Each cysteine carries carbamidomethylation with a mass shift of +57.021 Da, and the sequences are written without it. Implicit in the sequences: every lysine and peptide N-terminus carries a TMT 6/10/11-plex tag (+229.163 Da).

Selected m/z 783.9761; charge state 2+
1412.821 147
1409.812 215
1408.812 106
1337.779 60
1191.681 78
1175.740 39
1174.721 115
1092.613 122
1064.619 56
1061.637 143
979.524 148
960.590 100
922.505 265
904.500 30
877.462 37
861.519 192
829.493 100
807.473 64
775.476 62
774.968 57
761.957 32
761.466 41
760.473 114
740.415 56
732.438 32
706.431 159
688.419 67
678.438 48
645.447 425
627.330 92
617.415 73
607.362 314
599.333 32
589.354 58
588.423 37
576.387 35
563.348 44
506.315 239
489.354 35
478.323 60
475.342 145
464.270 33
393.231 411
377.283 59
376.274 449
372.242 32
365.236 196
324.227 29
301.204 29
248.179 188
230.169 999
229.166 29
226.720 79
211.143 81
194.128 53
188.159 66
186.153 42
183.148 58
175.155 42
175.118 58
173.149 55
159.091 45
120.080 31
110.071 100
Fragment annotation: 376.274: y1, 475.342: y2, 588.423: y3, 645.447: y4, 760.473: y5, 861.519: y6, 960.590: y7, 1061.637: y8, 1174.721: y9, 393.231: b1, 506.315: b2, 607.362: b3, 706.431: b4, 807.473: b5, 922.505: b6, 979.524: b7, 1092.613: b8, 1191.681: b9, 589.354: b3-H2O, 688.419: b4-H2O, 904.500: b6-H2O, 365.236: a1, 478.323: a2, 678.438: a4, 1064.619: a8, 774.968: p-H2O^2, 230.169: cleaved tag, 377.283: y1 isotope, 761.466: y5 isotope, 775.476: p-H2O^2 isotope, 1175.740: y9 isotope
Ranked matches: {"YLTVTDGLVK": "99%"}
Chemical formula: C67[13C]8H125N13[15N]2O20 | Error: -3.7 ppm | Explained intensity: 71% | Order not shown by the fragments: none

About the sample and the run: The sample comes from Arabidopsis thaliana. Sample details: material: whole seedlings. The proteins were cleaved with trypsin. Instrument used: Q Exactive. Fragmentation used: HCD.